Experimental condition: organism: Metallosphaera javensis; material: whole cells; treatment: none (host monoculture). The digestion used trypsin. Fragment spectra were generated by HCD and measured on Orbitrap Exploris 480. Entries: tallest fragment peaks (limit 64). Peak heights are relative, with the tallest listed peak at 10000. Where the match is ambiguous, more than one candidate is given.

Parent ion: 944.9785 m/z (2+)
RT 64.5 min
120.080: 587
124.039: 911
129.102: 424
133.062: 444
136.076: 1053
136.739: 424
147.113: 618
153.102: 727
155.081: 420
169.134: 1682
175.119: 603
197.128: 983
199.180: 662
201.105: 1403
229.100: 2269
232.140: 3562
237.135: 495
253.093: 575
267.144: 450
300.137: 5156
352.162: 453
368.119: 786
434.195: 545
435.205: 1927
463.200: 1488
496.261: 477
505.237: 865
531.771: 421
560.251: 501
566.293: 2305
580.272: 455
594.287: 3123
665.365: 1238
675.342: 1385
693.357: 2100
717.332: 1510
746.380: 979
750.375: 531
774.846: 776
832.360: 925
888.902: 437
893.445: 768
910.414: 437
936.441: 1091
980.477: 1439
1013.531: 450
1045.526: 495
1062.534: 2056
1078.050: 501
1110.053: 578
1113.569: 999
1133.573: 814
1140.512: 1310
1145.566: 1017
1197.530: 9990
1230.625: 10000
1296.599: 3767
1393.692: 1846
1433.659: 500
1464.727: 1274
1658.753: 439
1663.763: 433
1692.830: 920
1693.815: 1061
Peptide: PVPMAYPAPYSWAVSPR
Est. probability: 85%
Other candidates: -
Mods: none
Molecular formula: C90H129N21O22S
Intensity explained: 33%
Bonds covered: 7 of 16
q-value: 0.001
Ion assignments: imm Y = 136.08, a_2 = 169.13, y_1 = 175.12, b_2 = 197.13, internal PMA = 300.14, internal PMAY = 463.20, b_5 = 496.26, y_9^2 = 531.77, internal PMAYP = 560.25, y_9 = 1062.53, y_10 = 1133.57, y_11 = 1230.63, y_12 = 1393.69, y_13 = 1464.73, y_15 = 1692.83